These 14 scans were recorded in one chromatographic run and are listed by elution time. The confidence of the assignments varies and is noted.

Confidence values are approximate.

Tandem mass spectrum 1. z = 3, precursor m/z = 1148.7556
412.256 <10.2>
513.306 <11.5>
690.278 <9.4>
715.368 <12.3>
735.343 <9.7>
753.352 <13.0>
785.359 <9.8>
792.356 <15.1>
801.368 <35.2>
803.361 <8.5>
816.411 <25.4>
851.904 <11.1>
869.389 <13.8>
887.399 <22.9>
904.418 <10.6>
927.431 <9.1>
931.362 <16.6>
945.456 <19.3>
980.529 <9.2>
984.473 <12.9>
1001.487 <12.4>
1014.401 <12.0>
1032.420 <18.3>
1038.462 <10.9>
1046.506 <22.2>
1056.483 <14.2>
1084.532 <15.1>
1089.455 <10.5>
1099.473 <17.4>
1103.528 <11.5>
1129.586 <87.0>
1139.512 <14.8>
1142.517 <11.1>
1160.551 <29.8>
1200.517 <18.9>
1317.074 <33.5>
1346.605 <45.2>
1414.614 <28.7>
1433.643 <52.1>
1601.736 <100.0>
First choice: unknown
Neutral mass: 3443.245 Da

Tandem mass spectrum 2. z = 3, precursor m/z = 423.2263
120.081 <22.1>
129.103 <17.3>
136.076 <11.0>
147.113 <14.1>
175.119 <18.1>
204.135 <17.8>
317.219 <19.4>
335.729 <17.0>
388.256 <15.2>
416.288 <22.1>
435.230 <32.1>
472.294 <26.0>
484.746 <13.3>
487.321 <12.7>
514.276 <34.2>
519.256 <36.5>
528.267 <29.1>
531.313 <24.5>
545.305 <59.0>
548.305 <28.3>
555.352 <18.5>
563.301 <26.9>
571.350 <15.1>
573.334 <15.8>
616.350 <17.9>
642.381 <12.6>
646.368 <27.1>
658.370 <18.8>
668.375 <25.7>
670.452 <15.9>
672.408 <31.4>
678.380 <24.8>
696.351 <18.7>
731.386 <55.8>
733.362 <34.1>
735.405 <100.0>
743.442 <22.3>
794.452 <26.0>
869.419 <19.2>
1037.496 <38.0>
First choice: unknown
Neutral mass: 1266.657 Da

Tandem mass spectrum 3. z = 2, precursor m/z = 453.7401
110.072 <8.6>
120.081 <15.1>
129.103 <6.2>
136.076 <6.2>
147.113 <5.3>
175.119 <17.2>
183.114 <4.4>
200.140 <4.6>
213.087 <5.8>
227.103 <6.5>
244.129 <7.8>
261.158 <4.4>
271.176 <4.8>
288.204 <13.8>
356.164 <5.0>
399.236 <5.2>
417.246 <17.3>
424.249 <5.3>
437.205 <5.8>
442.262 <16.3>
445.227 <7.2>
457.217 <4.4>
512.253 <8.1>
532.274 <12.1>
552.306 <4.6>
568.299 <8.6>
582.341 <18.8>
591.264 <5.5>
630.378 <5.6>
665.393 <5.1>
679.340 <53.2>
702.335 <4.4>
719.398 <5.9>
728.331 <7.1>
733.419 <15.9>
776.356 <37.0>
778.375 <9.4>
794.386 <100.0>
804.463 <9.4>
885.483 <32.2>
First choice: LNFDELR, probability 0.90
Precursor mass error: +5.5 ppm
Neutral mass: 905.466 Da
Stretches of unproven order: L1-N2
Peak assignments: 120.081 imm F | 175.119 y1 | 200.140 a2 | 271.176 y2-NH3 | 288.204 y2 | 399.236 y3-H2O | 417.246 y3 | 445.227 precursor-NH3^2 | 532.274 y4 | 679.340 y5 | 776.356 y6-NH3

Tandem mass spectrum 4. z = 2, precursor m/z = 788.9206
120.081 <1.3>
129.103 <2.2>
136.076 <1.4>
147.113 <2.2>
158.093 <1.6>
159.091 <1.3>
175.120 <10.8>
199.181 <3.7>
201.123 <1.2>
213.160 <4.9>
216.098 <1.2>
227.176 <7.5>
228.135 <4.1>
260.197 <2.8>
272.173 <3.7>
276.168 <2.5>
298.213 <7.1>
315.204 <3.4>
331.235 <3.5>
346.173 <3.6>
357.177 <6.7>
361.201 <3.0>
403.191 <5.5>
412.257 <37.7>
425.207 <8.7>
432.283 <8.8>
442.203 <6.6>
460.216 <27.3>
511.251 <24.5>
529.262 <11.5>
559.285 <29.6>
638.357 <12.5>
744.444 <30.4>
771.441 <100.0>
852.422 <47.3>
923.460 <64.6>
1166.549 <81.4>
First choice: LLALNEAGTSAYTPR, probability 0.85
Precursor mass error: +0.6 ppm
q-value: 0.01
From protein: Uncharacterized protein (TGRH88_043550, A0A7J6K0G3)
Neutral mass: 1575.827 Da
Stretches of unproven order: N5-E6, G8-T13
Peak assignments: 136.076 imm Y | 158.093 y1-NH3 | 175.120 y1 | 199.181 a2 | 227.176 b2 | 272.173 y2 | 298.213 b3 | 357.177 LNE internal | 412.257 LALN internal | 852.422 y8 | 923.460 y9 | 1166.549 y11

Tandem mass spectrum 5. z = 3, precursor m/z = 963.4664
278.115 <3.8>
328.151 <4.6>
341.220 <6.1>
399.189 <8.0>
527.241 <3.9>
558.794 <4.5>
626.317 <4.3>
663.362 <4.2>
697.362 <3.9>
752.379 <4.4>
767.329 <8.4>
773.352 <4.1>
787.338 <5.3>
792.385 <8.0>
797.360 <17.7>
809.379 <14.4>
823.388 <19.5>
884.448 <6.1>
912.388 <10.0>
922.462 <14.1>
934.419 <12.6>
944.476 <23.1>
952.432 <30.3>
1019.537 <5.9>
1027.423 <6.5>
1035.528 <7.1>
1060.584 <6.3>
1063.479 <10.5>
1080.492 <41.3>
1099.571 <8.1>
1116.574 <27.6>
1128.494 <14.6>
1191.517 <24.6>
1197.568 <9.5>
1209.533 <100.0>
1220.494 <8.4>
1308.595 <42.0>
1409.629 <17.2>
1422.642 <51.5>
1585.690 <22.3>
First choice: unassigned
Neutral mass: 2887.377 Da
Seems to contain ions of: IINYNVEQEC(+57.02)NNFLR, charge 2, m/z 963.47; its peaks: 341.220 b3 | 663.362 y5 | 823.388 y6 | 952.432 y7 | 1080.492 y8 | 1209.533 y9 | 1308.595 y10 | 1422.642 y11

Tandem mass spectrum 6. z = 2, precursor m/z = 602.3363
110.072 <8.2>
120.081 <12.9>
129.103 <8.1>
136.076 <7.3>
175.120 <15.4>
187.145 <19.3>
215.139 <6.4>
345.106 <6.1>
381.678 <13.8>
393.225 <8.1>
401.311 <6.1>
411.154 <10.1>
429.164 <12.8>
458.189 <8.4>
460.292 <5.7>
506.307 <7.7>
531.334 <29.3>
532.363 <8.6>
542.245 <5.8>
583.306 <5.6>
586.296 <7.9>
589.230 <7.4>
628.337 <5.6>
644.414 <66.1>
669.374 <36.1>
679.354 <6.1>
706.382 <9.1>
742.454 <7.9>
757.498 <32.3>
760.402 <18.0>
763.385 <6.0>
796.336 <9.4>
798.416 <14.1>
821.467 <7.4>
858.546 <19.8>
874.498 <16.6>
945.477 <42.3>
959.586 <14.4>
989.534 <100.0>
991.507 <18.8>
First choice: DETTILATALR, probability 0.99
Precursor mass error: +6.1 ppm
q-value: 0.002
Neutral mass: 1202.658 Da
Stretches of unproven order: D1-E2, T8-L10
Peak assignments: 175.120 y1 | 429.164 b4-H2O | 460.292 y4 | 531.334 y5 | 542.245 b5-H2O | 644.414 y6 | 757.498 y7 | 858.546 y8 | 959.586 y9

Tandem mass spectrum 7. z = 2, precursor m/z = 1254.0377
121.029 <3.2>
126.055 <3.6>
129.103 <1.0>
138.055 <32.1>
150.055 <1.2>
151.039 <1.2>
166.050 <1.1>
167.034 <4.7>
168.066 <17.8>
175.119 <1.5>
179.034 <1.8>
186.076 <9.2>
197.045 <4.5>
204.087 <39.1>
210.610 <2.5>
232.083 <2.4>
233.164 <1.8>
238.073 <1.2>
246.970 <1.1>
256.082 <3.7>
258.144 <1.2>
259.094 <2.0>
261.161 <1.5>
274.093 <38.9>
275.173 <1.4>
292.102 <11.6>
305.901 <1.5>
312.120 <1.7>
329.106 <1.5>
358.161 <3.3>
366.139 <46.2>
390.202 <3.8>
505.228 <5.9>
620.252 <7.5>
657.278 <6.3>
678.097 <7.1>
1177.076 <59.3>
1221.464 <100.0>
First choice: none found
Neutral mass: 2506.061 Da

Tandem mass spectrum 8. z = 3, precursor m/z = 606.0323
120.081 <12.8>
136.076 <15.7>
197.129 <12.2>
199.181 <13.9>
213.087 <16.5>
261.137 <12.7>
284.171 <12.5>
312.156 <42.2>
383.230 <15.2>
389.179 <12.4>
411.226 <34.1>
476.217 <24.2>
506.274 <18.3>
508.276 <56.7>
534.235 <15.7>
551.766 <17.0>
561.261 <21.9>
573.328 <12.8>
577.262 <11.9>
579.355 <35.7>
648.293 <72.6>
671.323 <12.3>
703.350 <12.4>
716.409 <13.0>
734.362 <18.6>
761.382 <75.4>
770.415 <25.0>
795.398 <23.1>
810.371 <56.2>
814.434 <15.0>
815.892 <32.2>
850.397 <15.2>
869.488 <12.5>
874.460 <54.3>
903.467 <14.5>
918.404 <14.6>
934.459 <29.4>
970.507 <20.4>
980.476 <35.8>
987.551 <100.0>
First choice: no peptide assigned
Neutral mass: 1815.075 Da

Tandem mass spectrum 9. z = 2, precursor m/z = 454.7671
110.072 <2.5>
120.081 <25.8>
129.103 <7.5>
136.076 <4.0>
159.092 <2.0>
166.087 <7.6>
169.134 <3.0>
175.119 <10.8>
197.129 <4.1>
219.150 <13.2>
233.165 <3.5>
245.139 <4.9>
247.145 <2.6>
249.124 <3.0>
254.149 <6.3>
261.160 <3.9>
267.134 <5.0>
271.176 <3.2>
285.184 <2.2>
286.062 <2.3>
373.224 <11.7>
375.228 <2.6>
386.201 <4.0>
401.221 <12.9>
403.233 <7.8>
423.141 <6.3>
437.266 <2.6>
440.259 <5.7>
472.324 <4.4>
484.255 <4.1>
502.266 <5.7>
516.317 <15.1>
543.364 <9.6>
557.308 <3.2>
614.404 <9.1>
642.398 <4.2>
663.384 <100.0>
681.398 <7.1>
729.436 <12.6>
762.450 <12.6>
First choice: none found
Neutral mass: 907.520 Da

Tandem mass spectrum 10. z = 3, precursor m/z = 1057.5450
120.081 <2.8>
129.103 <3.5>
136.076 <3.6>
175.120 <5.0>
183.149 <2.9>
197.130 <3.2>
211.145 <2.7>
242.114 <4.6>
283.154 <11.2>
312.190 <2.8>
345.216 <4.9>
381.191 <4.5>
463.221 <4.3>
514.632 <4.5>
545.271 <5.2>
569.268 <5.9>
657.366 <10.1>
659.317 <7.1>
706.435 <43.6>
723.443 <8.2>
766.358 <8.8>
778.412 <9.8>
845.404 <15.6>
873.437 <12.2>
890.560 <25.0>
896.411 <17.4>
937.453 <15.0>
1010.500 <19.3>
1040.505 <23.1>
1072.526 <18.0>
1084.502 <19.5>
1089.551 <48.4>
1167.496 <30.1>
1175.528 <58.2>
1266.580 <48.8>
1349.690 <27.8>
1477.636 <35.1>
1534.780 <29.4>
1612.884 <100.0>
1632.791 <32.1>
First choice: unassigned
Neutral mass: 3169.613 Da

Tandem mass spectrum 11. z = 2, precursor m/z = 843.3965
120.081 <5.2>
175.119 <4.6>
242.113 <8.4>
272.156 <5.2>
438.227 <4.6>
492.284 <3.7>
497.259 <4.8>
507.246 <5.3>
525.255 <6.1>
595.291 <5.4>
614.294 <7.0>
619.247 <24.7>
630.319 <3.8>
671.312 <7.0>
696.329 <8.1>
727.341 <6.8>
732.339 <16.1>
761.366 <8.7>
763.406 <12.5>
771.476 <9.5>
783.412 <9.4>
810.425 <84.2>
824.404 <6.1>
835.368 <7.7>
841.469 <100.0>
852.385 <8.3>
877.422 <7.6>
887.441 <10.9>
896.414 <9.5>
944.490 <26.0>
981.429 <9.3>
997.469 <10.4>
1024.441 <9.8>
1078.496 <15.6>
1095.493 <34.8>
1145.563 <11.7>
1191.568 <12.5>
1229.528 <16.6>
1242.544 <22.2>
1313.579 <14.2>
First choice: unassigned
Neutral mass: 1684.778 Da

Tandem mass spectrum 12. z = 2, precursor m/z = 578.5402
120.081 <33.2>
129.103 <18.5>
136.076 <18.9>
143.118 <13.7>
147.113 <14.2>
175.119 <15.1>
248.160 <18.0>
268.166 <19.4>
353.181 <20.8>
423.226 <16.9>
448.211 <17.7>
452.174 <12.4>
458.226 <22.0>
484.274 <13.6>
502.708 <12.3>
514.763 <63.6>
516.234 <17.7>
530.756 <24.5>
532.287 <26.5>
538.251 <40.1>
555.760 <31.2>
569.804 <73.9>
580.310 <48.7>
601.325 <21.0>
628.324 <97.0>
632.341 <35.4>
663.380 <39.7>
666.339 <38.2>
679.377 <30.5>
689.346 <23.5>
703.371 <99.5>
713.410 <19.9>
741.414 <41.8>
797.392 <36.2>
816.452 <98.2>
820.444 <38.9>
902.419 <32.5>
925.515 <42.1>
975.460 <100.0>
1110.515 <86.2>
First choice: no reliable match
Neutral mass: 1155.066 Da

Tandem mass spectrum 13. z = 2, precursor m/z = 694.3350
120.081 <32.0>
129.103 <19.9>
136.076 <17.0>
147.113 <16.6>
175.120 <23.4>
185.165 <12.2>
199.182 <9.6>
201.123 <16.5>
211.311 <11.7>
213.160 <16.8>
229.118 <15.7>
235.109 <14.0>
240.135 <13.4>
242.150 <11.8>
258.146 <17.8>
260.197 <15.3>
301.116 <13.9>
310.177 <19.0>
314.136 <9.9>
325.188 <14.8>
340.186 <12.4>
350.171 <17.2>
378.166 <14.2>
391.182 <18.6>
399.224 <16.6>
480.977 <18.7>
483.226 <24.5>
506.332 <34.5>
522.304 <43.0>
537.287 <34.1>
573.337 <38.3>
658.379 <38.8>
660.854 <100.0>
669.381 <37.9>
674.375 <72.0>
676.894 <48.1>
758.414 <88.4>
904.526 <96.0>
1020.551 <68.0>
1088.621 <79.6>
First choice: no reliable match
Neutral mass: 1386.655 Da

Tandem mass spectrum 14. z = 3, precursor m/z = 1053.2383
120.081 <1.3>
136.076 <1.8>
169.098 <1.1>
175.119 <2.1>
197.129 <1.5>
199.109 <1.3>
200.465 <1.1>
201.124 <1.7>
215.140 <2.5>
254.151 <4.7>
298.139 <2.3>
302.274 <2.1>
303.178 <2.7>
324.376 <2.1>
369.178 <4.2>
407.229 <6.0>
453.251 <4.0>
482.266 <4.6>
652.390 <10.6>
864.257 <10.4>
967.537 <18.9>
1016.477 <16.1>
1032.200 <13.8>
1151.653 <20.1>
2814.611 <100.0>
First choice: LTGYPAEAISILTTYNGQLALISDVLHQR, probability 0.60
Neutral mass: 3156.693 Da
Peak assignments: 136.076 imm Y | 175.119 y1 | 197.129 b2-H2O | 215.140 b2 | 254.151 b3-H2O | 298.139 PAE internal | 303.178 y2 | 369.178 PAEA internal | 652.390 y5 | 967.537 y8 | 1151.653 y10

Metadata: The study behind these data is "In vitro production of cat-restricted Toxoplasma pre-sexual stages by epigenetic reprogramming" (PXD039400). Species listed for the study: Homo sapiens and Toxoplasma gondii RH. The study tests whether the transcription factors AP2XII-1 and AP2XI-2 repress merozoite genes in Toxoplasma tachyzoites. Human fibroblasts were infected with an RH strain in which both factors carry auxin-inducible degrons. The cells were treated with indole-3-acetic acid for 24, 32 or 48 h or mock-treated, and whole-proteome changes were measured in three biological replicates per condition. Conditions of this sample: strain: RH AP2XII-1 mAID / AP2XI-2 mAID; material: infected human foreskin fibroblast cells; genotype: AP2XII-1 and AP2XI-2 conditional double knockdown (auxin-inducible degron); treatment: indole-3-acetic acid (AP2 depletion); time: 48 h; medium: DMEM with 10% fetal bovine serum. The digestion used trypsin. MS used: Q Exactive HF.